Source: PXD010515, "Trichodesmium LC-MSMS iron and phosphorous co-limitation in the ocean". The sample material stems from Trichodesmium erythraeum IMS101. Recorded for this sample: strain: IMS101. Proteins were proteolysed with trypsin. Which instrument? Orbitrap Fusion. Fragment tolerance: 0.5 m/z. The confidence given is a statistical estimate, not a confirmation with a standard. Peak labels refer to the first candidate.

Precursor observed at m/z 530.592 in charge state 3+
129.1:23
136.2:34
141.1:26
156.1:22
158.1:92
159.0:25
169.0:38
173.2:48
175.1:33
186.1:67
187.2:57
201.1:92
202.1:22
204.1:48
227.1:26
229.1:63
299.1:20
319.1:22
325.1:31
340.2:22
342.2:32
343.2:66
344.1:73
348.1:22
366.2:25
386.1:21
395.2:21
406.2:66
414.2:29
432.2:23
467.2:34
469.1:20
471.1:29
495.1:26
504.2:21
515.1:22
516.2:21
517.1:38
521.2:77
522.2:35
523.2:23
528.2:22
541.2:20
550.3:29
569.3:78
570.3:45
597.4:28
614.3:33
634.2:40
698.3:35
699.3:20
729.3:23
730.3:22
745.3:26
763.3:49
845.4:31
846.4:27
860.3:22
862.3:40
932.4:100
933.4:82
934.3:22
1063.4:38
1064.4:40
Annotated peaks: y8 (932.4), a2 (158.1), y5 (569.3), b2 (186.1), y2 (204.1), y9 (1063.4), b2-NH3 (169.0), y6 (698.3), y8++ (467.2), y7 (845.4), b7 (745.3), y13-H2O++ (729.3), y1-H2O (129.1), y4 (432.2), y3 (319.1), a4 (386.1), b3 (299.1), y6 13C (699.3), y12+++ (469.1)
Candidate: NALDLMSFEHLDGK
P(correct): 0.99
Also possible: nothing close
PTMs: none | Molecular formula: C69H108N18O23S | Calculated monoisotopic mass: 1588.7555 Da | Bonds covered: 10 of 13 | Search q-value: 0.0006 | Protein's organism: Trichodesmium erythraeum | Residues whose order the peaks leave open: N1-A2, D4-L5, G13-K14